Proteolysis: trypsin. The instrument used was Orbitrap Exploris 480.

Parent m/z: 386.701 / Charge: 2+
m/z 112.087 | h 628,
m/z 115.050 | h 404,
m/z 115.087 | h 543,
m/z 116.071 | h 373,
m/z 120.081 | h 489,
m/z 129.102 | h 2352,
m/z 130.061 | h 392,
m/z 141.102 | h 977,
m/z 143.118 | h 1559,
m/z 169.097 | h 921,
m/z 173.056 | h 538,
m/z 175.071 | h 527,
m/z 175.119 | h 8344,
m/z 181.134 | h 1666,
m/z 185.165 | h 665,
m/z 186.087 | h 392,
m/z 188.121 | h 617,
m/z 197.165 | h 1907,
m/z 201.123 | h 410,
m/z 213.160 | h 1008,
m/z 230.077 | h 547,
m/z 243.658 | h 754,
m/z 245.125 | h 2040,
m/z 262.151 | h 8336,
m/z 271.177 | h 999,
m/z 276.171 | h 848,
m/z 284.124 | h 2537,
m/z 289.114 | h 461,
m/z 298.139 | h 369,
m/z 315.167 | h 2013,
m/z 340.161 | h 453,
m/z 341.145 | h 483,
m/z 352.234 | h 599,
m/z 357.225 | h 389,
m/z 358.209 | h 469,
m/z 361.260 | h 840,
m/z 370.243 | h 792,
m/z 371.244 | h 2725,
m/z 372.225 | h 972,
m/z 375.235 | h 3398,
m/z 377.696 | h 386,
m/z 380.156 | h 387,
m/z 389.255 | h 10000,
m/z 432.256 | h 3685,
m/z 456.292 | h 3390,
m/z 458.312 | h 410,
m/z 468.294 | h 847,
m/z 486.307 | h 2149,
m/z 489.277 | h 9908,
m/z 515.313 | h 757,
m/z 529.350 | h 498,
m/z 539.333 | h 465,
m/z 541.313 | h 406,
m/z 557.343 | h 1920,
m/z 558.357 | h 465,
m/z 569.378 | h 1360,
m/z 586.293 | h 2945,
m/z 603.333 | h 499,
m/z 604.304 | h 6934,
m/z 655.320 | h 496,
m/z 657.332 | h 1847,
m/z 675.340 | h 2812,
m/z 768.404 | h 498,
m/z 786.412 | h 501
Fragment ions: 112.087: R-NH3 immonium; 115.050: GG internal; 141.102: a2; 169.097: b2; 173.056: DG internal; 175.119: y1; 201.123: IS internal; 230.077: DGG internal; 245.125: y2-NH3; 262.151: y2; 284.124: b3; 315.167: GGIS internal; 341.145: b4; 357.225: y3-H2O; 358.209: y3-NH3; 375.235: y3; 377.696: parent-H2O++; 380.156: b5-H2O; 432.256: y4; 489.277: y5; 586.293: y6-H2O; 604.304: y6; 657.332: y7-H2O; 675.340: y7
ID: PADGGISR, probability 0.99
Modifications: none
Chemical formula: C31H53N11O12
Calculated mass: 771.3875 Da
Bonds covered: 7 of 7
Precursor neutral mass: 771.387 Da